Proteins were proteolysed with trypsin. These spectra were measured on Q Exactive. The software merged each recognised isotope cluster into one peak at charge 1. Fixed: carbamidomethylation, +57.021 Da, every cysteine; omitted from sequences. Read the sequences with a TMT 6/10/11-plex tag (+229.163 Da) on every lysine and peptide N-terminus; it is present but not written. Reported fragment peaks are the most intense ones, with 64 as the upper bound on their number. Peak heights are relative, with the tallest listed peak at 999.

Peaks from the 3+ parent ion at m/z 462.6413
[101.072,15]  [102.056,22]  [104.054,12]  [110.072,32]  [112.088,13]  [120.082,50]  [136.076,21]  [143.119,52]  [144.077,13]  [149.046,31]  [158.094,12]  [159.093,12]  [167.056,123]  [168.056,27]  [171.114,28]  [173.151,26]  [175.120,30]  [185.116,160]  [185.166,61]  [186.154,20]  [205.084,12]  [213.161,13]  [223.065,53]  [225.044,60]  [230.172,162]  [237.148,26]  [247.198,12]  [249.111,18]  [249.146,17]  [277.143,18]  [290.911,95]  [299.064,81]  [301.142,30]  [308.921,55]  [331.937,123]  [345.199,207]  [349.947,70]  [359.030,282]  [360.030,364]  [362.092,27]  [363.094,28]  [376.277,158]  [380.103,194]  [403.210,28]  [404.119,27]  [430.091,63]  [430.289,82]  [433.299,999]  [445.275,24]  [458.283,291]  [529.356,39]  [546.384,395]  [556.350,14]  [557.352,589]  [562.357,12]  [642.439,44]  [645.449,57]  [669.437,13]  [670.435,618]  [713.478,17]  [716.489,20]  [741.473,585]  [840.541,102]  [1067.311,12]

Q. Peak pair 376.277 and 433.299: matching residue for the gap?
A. Subtraction gives 57.022, which matches the residue mass of glycine (G) (57.021).

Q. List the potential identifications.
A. DIVLAVIGK (confidence 0.99)

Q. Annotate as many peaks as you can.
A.
* 433.299 = y2
* 670.435 = b4
* 557.352 = b3
* 741.473 = b5
* 546.384 = y3
* 458.283 = b2
* 345.199 = b1
* 230.172 = tag ion
* 376.277 = y1
* 840.541 = b6
* 430.289 = a2
* 185.166 = int IV-CO
* 645.449 = y4
* 143.119 = int AV-CO
* 642.439 = a4
* 529.356 = a3
* 171.114 = int AV
* 716.489 = y5
* 713.478 = a5
* 213.161 = int IV

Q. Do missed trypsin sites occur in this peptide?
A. No, none.